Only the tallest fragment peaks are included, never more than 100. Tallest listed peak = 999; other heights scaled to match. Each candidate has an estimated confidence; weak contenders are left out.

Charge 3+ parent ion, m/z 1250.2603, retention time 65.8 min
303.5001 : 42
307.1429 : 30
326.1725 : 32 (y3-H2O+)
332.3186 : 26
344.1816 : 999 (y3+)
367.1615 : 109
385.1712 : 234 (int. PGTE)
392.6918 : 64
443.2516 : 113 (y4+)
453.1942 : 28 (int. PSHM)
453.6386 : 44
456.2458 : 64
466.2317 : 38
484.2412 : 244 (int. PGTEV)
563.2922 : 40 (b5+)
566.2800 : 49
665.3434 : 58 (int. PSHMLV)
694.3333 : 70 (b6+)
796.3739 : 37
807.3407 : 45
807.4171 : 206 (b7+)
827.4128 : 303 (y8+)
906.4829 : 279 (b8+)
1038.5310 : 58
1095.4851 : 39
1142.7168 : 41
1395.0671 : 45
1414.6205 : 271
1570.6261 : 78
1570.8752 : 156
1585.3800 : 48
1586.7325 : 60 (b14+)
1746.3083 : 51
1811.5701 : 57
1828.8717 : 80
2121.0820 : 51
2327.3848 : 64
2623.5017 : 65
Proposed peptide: [Carbamidomethyl]-IAPSHMLVMTDEGFQIAGAAEGGGHSAASAPGTEVPVE
Posterior probability: 0.25
Lower-ranked matches: IAPSH[Carbamidomethyl]MLVMTDEGFQIAGAAEGGGHSAASAPGTEVPVE (0.10)
Observed mass: 3747.759 Da

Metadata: The sample analysed here came from Schistosoma mansoni. Sample conditions: material: esophageal fragment; time: adult, 45 days after mouse infection. The proteins underwent trypsin digestion.